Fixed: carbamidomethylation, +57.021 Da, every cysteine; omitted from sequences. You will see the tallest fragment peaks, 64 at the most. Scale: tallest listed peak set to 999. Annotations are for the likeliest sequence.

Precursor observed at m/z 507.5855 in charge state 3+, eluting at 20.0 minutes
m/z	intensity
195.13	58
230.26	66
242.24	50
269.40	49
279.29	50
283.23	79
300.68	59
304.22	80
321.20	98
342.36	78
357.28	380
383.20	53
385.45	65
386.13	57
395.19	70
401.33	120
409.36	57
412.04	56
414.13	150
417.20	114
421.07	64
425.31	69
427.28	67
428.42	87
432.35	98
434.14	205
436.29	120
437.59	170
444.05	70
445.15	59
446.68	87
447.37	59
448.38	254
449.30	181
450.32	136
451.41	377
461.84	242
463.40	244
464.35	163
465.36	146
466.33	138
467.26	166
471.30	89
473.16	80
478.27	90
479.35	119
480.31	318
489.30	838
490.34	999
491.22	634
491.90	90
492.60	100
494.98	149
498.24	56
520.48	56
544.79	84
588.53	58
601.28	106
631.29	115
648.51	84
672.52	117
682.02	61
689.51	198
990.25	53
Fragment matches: 451.41 is y3; 588.53 is y4; 689.51 is y5; 437.59 is y7^2; 494.98 is y8^2; 544.79 is y9^2; 601.28 is y10^2; 321.20 is b2; 434.14 is b3; 648.51 is b5; 467.26 is b8^2
First choice: CCLVDALTHYLR
Confidence: fairly confident, 90%
PTMs: only the fixed ones
Theoretical neutral mass: 1519.7276 Da
Error: +4.7 ppm
Explained intensity: 18%
Backbone bonds with an ion: 7 of 11
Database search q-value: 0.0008

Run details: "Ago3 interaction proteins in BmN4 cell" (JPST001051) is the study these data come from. Sample source (organism): Bombyx mori. Sample conditions: strain: BmN4; material: cell lysate; extract: anti-Ago3 immunoprecipitate. The enzyme used for digestion was trypsin. Setup: LTQ Orbitrap Velos, CID. MS2 resolution: low (0.5 m/z tolerance).